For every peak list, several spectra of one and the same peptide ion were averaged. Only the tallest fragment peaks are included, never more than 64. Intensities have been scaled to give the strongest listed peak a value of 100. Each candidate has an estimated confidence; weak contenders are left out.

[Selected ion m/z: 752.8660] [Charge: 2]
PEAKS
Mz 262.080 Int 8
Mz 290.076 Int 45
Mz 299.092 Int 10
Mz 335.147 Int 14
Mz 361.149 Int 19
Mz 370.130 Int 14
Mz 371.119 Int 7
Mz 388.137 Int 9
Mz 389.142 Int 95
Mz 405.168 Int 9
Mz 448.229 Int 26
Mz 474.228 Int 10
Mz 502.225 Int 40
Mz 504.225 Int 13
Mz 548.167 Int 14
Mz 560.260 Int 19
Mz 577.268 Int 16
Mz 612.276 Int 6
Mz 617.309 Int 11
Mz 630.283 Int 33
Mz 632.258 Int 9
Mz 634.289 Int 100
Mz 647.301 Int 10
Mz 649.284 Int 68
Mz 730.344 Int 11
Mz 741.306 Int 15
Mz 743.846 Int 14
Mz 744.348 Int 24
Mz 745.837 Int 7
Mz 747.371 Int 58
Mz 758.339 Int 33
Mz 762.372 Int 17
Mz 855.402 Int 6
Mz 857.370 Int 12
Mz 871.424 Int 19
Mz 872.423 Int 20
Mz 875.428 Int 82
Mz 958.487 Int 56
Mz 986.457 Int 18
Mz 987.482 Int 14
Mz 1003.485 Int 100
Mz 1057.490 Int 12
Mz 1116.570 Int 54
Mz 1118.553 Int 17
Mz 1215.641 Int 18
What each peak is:
mz,ion
335.147,y2+ +C(cam)R
448.229,y3+ +I
577.268,y4+ +E
634.289,y5+ +G
747.371,y6+ +L
875.428,y7+ +Q
1003.485,y8+ +Q
1116.570,y9+ +I
1215.641,y10+ +V
290.076,b2+ +C(cam)E
389.142,b3+ +V
502.225,b4+ +I
630.283,b5+ +Q
758.339,b6+ +Q
871.424,b7+ +L
1057.490,b9+ +GE
730.344,y6-NH3+
986.457,y8-NH3+
612.276,b5-H2O+
741.306,b6-NH3+
262.080,a2+
361.149,a3+
474.228,a4+
743.846,precursor-H2O++
744.348,precursor-NH3++
872.423,b7+ iso1
Best candidate: C(cam)EVIQQLGEIC(cam)R - almost certain
PTMs: carbamidomethylation on C1 and carbamidomethylation on C11; Formula: C61H105N19O21S2; Calculated monoisotopic mass: 1503.7174 Da; Intensity explained: 73%; Cleavages seen: 9 of 11; Order taken from the database: C1-E2, C11-R12

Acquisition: Sample origin: Zea mays. How were the ions fragmented? By CID.